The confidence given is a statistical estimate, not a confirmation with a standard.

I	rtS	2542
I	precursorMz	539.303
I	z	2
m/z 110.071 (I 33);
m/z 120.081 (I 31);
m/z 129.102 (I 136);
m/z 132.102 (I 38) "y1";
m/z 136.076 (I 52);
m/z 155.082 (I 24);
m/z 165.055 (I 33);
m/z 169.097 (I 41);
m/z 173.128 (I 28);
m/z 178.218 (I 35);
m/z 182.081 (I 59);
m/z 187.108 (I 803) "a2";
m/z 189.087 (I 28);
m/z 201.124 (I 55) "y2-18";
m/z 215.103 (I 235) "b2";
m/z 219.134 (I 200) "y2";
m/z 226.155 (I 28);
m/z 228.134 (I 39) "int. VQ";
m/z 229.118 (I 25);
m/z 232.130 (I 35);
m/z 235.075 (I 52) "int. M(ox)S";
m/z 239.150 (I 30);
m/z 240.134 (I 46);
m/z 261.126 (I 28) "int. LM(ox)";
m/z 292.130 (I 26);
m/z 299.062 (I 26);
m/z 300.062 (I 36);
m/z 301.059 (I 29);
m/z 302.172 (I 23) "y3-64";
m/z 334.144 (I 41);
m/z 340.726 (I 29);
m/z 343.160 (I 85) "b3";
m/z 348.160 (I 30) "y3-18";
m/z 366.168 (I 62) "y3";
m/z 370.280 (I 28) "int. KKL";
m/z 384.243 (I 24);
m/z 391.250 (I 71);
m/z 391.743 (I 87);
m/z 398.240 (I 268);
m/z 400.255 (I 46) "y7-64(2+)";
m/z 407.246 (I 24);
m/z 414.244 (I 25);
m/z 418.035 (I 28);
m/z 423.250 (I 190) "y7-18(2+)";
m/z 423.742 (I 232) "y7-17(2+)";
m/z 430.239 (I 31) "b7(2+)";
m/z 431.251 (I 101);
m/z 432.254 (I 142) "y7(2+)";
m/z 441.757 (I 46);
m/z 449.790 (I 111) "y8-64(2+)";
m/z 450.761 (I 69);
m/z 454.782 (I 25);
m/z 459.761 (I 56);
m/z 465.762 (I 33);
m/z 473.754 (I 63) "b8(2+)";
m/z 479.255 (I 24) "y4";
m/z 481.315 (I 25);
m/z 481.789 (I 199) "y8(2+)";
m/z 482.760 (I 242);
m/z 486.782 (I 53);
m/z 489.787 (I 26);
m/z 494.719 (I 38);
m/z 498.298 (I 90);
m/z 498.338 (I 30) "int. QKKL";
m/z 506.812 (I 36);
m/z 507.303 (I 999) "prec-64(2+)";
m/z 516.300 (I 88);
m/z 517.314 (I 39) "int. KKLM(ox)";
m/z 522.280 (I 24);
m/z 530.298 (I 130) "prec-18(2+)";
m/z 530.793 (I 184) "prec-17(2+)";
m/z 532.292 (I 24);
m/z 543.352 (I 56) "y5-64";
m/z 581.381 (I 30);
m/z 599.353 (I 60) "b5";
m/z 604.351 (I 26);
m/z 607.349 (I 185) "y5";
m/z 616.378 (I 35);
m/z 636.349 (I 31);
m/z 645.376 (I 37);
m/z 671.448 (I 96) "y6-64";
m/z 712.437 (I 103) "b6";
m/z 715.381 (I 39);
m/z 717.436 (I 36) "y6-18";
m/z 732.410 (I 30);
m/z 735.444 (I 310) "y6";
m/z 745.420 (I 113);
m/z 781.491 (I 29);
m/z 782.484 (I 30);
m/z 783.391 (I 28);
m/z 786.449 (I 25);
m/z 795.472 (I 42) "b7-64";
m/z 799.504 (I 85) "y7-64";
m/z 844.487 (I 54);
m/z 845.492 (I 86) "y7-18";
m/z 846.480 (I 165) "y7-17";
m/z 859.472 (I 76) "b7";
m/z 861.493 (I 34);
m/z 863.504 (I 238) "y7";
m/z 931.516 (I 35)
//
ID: DVQKKLM(ox)SL (confidence 0.99)
Explained intensity: 66%
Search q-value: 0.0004
Source protein: Thyroid receptor-interacting protein 11 (TRIP11, Q15643)
Protein positions: 1763-1771

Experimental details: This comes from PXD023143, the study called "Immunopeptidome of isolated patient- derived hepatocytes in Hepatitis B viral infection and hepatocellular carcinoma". The material is from Homo sapiens. No protease was used to prepare these peptides. The peptide ions were fragmented by HCD; the mass spectrometer was Orbitrap Fusion Lumos.